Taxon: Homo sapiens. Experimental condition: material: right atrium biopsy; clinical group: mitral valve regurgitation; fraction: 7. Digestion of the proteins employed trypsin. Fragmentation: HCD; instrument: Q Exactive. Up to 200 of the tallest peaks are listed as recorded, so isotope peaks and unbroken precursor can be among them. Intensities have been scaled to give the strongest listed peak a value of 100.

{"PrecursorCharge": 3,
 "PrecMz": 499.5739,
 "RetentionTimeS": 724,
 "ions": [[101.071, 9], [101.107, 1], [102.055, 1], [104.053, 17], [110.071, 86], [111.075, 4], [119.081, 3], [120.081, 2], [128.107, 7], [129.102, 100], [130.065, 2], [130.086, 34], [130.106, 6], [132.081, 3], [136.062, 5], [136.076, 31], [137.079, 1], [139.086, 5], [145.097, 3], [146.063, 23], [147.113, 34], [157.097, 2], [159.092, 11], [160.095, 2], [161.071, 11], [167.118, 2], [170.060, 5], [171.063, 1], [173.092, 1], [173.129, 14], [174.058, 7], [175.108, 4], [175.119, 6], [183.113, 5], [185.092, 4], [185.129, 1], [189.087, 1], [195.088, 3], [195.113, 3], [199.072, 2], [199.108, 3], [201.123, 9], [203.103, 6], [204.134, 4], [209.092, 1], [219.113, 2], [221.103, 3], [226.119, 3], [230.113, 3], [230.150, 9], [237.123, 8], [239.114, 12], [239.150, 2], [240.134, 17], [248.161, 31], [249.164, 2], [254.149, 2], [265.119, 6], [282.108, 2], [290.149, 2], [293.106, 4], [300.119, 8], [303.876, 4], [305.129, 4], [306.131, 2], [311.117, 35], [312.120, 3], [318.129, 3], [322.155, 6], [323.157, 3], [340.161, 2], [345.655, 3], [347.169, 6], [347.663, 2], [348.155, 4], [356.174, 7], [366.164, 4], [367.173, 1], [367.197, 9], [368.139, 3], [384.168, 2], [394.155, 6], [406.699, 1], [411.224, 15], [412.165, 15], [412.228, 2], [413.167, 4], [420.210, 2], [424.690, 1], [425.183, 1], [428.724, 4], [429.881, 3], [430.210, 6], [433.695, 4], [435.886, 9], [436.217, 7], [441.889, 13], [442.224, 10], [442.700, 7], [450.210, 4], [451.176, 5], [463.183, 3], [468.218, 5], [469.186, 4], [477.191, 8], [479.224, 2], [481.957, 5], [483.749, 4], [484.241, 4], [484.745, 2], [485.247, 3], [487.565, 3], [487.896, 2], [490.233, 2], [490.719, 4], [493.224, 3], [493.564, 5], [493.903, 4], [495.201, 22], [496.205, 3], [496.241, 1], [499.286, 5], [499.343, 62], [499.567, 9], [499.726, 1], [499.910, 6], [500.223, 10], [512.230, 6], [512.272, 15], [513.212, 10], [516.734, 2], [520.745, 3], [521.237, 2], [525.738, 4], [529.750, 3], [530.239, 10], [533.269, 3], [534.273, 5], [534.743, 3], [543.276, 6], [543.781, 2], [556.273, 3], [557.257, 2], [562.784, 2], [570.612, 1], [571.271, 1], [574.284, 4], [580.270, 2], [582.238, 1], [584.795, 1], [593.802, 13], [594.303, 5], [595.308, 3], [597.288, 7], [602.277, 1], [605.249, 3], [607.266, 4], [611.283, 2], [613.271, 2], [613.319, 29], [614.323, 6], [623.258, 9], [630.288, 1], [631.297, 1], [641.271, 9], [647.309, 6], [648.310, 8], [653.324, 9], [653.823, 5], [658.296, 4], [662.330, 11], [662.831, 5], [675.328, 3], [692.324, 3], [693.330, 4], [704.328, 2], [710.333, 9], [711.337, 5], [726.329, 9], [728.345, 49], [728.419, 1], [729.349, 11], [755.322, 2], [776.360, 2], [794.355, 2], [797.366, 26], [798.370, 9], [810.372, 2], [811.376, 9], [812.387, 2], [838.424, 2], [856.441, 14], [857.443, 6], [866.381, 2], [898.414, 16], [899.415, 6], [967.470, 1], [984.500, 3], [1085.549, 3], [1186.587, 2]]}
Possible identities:
- (ac)-MHTTQKDTTYTK | 99%
Error: +1.5 ppm; Taxon: Homo sapiens
Fragment ions: 147.11 y1, 248.16 y2, 411.22 y3, 512.27 y4, 613.32 y5, 728.35 y6, 856.44 y7, 428.72 y7++, 984.50 y8, 1085.55 y9, 543.28 y9++, 1186.59 y10, 593.80 y10++, 662.33 y11++, 441.89 y11+++, 174.06 b1, 311.12 b2, 412.17 b3, 513.21 b4, 641.27 b5, 442.70 b7++, 493.22 b8++, 129.10 y1-H2O, 130.09 y1-NH3, 230.15 y2-H2O, 710.33 y6-H2O, 838.42 y7-H2O, 420.21 y7-NH3++, 967.47 y8-NH3, 483.75 y8-H2O++, 484.24 y8-NH3++, 534.27 y9-H2O++, 584.80 y10-H2O++, 653.32 y11-H2O++, 293.11 b2-H2O, 394.16 b3-H2O, 495.20 b4-H2O, 623.26 b5-H2O, 866.38 b7-H2O, 433.70 b7-H2O++, 534.74 b9-H2O++, 146.06 a1, 384.17 a3, 613.27 a5, 493.56 p-H2O+++, 175.11 internal TT-CO, 185.09 internal TT-H2O, 203.10 internal TT, 221.10 internal HT-H2O, 230.11 internal TQ, 237.12 internal TY-CO, 239.11 internal HT, 265.12 internal TY, 300.12 internal DTT-H2O, 318.13 internal DTT, 340.16 internal HTT, 348.16 internal TTY-H2O, 366.16 internal TTY, 468.22 internal HTTQ, 101.07 imm Q, 101.11 imm K, 104.05 imm M, 110.07 imm H, 136.08 imm Y, 111.08 imm H 13C, 130.11 y1-H2O 13C, 137.08 imm Y 13C, 249.16 y2 13C, 312.12 b2 13C, 412.23 y3 13C, 413.17 b3 13C, 442.22 y11+++ 13C, 484.75 y8-NH3++ 13C, 493.90 p-H2O+++ 13C, 496.21 b4-H2O 13C, 543.78 y9++ 13C, 594.30 y10++ 13C, 614.32 y5 13C, 653.82 y11-H2O++ 13C, 662.83 y11++ 13C, 711.34 y6-H2O 13C, 729.35 y6 13C, 857.44 y7 13C